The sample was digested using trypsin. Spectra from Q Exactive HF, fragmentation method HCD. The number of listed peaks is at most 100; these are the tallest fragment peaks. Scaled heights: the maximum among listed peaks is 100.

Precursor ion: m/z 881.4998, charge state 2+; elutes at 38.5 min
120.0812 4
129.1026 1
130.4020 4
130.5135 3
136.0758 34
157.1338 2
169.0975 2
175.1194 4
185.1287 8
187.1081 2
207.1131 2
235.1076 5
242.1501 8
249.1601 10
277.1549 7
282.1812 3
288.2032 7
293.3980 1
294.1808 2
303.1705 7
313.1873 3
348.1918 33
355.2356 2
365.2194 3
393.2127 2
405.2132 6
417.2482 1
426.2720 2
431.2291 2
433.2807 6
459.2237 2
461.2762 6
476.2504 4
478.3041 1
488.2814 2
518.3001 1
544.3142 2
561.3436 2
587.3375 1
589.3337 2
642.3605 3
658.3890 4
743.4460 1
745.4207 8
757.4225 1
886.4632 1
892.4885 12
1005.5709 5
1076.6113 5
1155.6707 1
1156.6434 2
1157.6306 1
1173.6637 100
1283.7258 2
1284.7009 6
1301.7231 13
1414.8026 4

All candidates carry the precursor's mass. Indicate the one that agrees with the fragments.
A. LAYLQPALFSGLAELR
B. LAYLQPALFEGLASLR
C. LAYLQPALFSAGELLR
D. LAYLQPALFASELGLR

The answer is A, LAYLQPALFSGLAELR. Matching the b and y ions to the spectrum gives 18 for A, 15 for B, 16 for C and 15 for D.

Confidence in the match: 99%
Fragment ions:
* 120.0812 = immonium F
* 136.0758 = immonium Y
* 157.1338 = a2
* 169.0975 = internal PA
* 175.1194 = y1
* 185.1287 = b2
* 207.1131 = internal AY-CO
* 235.1076 = internal AY
* 242.1501 = internal LQ
* 249.1601 = internal YL-CO
* 277.1549 = internal YL
* 282.1812 = internal PAL
* 288.2032 = y2
* 348.1918 = b3
* 405.2132 = internal YLQ
* 417.2482 = y3
* 433.2807 = a4
* 461.2762 = b4
* 476.2504 = internal AYLQ
* 488.2814 = y4
* 561.3436 = a5
* 587.3375 = y11++
* 589.3337 = b5
* 642.3605 = y12-H2O++
* 658.3890 = y6
* 745.4207 = y7
* 757.4225 = b7
* 892.4885 = y8
* 1005.5709 = y9
* 1076.6113 = y10
* 1156.6434 = y11-NH3
* 1173.6637 = y11
* 1284.7009 = y12-NH3
* 1301.7231 = y12
* 1414.8026 = y13